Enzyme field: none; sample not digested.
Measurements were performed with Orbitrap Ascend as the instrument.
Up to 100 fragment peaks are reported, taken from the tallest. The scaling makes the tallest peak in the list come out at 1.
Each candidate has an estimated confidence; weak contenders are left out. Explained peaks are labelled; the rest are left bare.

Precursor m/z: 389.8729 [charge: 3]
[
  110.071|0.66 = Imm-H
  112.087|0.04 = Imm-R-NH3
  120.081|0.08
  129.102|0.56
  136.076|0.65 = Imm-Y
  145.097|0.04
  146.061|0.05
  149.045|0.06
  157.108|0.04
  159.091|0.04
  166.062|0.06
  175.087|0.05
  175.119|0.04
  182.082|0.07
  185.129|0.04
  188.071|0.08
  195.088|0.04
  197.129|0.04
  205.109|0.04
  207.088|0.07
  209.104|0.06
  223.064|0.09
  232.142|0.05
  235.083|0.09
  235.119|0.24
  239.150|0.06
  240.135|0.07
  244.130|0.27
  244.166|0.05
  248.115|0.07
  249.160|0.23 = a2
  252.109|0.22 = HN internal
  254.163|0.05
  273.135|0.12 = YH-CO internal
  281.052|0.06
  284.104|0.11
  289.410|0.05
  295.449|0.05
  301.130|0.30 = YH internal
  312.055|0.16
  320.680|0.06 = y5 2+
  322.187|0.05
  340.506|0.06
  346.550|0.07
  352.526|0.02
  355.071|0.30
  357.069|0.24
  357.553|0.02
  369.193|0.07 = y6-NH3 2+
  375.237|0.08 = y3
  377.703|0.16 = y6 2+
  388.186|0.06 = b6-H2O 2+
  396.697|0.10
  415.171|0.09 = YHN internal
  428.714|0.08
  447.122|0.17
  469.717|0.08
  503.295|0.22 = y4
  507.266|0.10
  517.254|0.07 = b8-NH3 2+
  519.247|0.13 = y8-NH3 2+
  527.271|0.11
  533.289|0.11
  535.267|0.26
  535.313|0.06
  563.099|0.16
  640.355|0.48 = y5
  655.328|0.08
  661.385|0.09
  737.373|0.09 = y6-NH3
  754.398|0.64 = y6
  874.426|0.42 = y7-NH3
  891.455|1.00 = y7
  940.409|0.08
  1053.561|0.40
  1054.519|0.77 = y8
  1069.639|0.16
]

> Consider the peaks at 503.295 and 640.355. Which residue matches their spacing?
For a gap of 137.060, the match is histidine (H), with residue mass 137.059.

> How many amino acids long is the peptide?
9 residues long.

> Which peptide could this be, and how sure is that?
LYHNHQRTV
Confidence in the match: 0.99

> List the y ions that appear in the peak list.
y3, y4, y5, y6, y7 and y8.

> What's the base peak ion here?
m/z 891.455, ion y7, the last 7 residues (HNHQRTV), charge 1+.

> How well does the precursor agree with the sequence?
Calculated m/z 389.8721 implies an error of +2.0 ppm.

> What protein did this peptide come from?
DNA repair protein RAD50 (RAD50, Q92878), residues 307 to 315.